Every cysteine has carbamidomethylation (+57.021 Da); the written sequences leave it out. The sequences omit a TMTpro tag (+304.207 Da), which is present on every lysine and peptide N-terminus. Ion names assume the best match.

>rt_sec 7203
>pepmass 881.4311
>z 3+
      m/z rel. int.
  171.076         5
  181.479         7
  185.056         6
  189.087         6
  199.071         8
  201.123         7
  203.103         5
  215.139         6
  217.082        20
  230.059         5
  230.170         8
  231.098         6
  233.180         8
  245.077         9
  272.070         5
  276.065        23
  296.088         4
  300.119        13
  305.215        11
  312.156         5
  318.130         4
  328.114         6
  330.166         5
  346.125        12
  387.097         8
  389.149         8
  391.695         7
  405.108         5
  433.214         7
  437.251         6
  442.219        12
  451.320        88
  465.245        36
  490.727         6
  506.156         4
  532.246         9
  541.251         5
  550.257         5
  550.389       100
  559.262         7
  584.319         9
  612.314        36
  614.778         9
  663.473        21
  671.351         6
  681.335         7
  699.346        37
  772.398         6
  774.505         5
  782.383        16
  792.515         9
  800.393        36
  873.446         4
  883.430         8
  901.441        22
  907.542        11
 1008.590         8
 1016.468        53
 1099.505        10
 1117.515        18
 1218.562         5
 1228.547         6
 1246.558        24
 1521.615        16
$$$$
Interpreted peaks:
451.320 y1 +K
550.389 y2 +V
663.473 y3 +I
792.515 y4 +E
907.542 y5 +D
1008.590 y6 +T
465.245 b1 +C
612.314 b2 +F
699.346 b3 +S
800.393 b4 +T
901.441 b5 +T
1016.468 b6 +D
1117.515 b7 +T
1246.558 b8 +E
1521.615 b10 +CD
774.505 y4-H2O
681.335 b3-H2O
782.383 b4-H2O
883.430 b5-H2O
1099.505 b7-H2O
1228.547 b8-H2O
437.251 a1
584.319 a2
671.351 a3
772.398 a4
873.446 a5
1218.562 a8
171.076 int ST-H2O
189.087 int ST
199.071 int TD-H2O
203.103 int TT
215.139 int LT
217.082 int TD
231.098 int TE
245.077 int DE
276.065 int CD
300.119 int TTD-H2O
312.156 int DLT-H2O
318.130 int TTD
328.114 int DTE-H2O
330.166 int DLT
346.125 int DTE
387.097 int ECD-H2O
389.149 int CDL
405.108 int ECD
506.156 int DTEC
305.215 tag ion
Match: CFSTTDTECDLTDEIVK
How sure: very strong
Modified residues: only the fixed ones
Chemical formula: C99[13C]14H182N22[15N]4O41S2
Theoretical neutral mass: 2641.2748 Da
Mass error: -1.3 ppm
Share of listed intensity explained: 87%
Protein: Tissue factor (F3, P20352)
Location: 75-91
Protein's organism: Mus musculus
Stretches of unproven order: C9-D10

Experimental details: The study's record names Homo sapiens and Mus musculus. Urea lysis, reduction and alkylation, methanol-chloroform precipitation, Lys-C/trypsin digestion, TMTpro 16-plex labelling, high-pH reverse-phase fractionation into 20 pooled fractions, LC-MS/MS on an Orbitrap Eclipse. Sample details: run type: fraction series; material: hippocampus; tmt channels: wild type and Crbn knockout mice (4 each); fraction: 14. Peptides were produced with trypsin as the protease. Mass spectrometer: Orbitrap Eclipse. Fragmentation method: HCD.